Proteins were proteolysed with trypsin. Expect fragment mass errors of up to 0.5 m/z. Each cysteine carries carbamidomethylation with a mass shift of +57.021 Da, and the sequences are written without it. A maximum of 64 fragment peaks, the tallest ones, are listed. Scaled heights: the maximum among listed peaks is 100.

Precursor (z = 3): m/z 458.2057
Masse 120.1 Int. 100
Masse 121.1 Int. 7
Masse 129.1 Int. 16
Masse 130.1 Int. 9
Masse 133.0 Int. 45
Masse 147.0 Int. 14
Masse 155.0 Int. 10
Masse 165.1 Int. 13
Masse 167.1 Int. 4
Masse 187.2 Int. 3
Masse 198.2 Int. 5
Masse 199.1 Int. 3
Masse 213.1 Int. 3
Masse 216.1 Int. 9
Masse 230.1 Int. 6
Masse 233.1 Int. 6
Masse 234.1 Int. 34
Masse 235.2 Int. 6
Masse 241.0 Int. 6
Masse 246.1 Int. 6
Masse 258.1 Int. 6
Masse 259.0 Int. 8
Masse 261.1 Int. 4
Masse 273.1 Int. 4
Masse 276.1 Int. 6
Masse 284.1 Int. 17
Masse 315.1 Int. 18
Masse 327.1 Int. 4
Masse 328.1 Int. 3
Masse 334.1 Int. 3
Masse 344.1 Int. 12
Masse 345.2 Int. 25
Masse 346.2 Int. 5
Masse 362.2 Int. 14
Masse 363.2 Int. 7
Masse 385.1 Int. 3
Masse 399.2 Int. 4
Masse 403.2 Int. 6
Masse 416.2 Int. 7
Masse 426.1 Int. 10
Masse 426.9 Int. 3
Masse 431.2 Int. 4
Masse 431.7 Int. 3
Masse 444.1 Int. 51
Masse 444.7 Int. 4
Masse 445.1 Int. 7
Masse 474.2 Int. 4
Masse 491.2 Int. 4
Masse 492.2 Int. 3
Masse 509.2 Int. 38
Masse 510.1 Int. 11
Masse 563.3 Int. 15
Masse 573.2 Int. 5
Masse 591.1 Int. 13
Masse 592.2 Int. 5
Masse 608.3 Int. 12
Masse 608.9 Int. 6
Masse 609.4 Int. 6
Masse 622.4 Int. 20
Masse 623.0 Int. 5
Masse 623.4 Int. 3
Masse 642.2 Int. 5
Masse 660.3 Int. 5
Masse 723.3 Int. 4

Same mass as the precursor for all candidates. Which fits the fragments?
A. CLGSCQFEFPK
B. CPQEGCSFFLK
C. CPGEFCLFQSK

The answer is C.

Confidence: firm, 99%
Matched peaks: 120.1 [imm(F)] | 129.1 [y1-H2O] | 133.0 [a1] | 147.0 [y1] | 216.1 [y2-H2O] | 230.1 [a2] | 234.1 [y2] | 258.1 [b2] | 315.1 [b3] | 344.1 [y3-H2O] | 345.2 [y3-NH3] | 362.2 [y3] | 426.1 [b4-H2O] | 444.1 [b4] | 491.2 [y4-H2O] | 509.2 [y4] | 510.1 [y4 isotope] | 573.2 [b5-H2O] | 591.1 [b5] | 592.2 [b5 isotope] | 622.4 [y5]